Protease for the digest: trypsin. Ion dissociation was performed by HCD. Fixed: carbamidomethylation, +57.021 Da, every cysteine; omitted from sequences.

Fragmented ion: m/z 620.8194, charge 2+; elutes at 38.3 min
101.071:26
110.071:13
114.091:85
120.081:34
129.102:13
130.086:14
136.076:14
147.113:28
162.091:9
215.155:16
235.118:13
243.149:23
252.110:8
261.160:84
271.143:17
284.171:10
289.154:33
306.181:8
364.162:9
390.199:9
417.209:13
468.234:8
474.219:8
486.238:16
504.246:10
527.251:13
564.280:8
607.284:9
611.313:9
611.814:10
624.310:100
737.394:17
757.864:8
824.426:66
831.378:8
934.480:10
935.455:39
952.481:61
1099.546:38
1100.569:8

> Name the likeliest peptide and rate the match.
[Acetyl]-VFQSLPHENK [0.99]

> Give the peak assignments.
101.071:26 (Q immonium)
110.071:13 (H immonium)
114.091:85 (a1)
120.081:34 (F immonium)
129.102:13 (y1-18)
130.086:14 (y1-17)
136.076:14 (?)
147.113:28 (y1)
162.091:9 (?)
215.155:16 (?)
235.118:13 (int(PH))
243.149:23 (?)
252.110:8 (?)
261.160:84 (y2)
271.143:17 (b2-18)
284.171:10 (?)
289.154:33 (b2)
306.181:8 (?)
364.162:9 (int(PHE))
390.199:9 (y3)
417.209:13 (b3)
468.234:8 (y8-17(2+))
474.219:8 (?)
486.238:16 (b4-18)
504.246:10 (b4)
527.251:13 (y4)
564.280:8 (?)
607.284:9 (y5-17)
611.313:9 (?)
611.814:10 (prec-18(2+))
624.310:100 (y5)
737.394:17 (y6)
757.864:8 (?)
824.426:66 (y7)
831.378:8 (?)
934.480:10 (y8-18)
935.455:39 (y8-17)
952.481:61 (y8)
1099.546:38 (y9)
1100.569:8 (?)

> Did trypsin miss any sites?
It has none.